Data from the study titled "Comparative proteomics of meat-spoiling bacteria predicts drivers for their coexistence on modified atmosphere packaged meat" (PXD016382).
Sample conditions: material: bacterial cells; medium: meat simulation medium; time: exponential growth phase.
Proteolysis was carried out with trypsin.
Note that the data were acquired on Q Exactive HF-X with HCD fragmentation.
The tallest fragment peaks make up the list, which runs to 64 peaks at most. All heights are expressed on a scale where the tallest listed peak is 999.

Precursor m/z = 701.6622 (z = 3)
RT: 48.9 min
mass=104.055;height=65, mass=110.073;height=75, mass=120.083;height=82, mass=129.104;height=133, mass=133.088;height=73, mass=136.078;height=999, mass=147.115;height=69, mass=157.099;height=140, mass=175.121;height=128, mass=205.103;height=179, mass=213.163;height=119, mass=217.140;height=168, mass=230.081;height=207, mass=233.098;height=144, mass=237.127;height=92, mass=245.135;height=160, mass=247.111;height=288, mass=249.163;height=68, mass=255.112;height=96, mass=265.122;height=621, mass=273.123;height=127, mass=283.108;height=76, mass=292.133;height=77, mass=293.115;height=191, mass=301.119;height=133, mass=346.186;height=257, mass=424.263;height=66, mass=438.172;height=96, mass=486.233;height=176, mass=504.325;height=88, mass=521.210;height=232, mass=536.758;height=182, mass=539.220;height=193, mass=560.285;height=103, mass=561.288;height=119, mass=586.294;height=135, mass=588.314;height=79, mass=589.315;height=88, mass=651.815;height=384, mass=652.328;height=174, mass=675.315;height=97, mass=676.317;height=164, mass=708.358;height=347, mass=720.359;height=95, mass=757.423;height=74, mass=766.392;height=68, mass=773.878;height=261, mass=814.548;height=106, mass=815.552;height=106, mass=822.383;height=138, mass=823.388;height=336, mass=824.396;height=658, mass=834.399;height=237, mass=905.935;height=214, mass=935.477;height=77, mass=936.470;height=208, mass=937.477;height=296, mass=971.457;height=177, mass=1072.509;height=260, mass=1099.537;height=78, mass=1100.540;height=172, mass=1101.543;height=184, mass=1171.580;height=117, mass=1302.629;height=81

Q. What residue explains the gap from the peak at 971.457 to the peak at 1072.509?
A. Peak-to-peak difference 101.052; matches threonine (T), residue mass 101.048.

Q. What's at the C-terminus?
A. That is arginine (R).

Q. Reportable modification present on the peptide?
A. Negative.

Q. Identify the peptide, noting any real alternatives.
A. EYYTMIMVTHNMQQASR (confidence 99%)

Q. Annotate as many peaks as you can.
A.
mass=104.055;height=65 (immonium M), mass=110.073;height=75 (immonium H), mass=120.083;height=82 (none), mass=129.104;height=133 (none), mass=133.088;height=73 (none), mass=136.078;height=999 (immonium Y), mass=147.115;height=69 (none), mass=157.099;height=140 (none), mass=175.121;height=128 (y1), mass=205.103;height=179 (int. TM-28), mass=213.163;height=119 (none), mass=217.140;height=168 (int. MI-28), mass=230.081;height=207 (none), mass=233.098;height=144 (int. TM), mass=237.127;height=92 (none), mass=245.135;height=160 (int. MI), mass=247.111;height=288 (none), mass=249.163;height=68 (none), mass=255.112;height=96 (none), mass=265.122;height=621 (a2), mass=273.123;height=127 (none), mass=283.108;height=76 (none), mass=292.133;height=77 (none), mass=293.115;height=191 (b2), mass=301.119;height=133 (none), mass=346.186;height=257 (int. TMI), mass=424.263;height=66 (none), mass=438.172;height=96 (b3-18), mass=486.233;height=176 (y8^2), mass=504.325;height=88 (none), mass=521.210;height=232 (none), mass=536.758;height=182 (y9^2), mass=539.220;height=193 (b4-18), mass=560.285;height=103 (none), mass=561.288;height=119 (none), mass=586.294;height=135 (y10^2), mass=588.314;height=79 (none), mass=589.315;height=88 (y5), mass=651.815;height=384 (y11^2), mass=652.328;height=174 (none), mass=675.315;height=97 (none), mass=676.317;height=164 (none), mass=708.358;height=347 (y12^2), mass=720.359;height=95 (y6), mass=757.423;height=74 (none), mass=766.392;height=68 (none), mass=773.878;height=261 (y13^2), mass=814.548;height=106 (none), mass=815.552;height=106 (none), mass=822.383;height=138 (none), mass=823.388;height=336 (none), mass=824.396;height=658 (y14^2), mass=834.399;height=237 (y7), mass=905.935;height=214 (y15^2), mass=935.477;height=77 (none), mass=936.470;height=208 (none), mass=937.477;height=296 (none), mass=971.457;height=177 (y8), mass=1072.509;height=260 (y9), mass=1099.537;height=78 (none), mass=1100.540;height=172 (none), mass=1101.543;height=184 (none), mass=1171.580;height=117 (y10), mass=1302.629;height=81 (y11)

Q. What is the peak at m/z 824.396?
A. At m/z 824.396: y14^2, corresponding to the last 14 residues (TMIMVTHNMQQASR), charge 2+.

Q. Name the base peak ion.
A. Identity of m/z 136.078: immonium Y - the immonium ion of tyrosine.

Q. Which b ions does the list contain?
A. b2.

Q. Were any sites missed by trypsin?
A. None.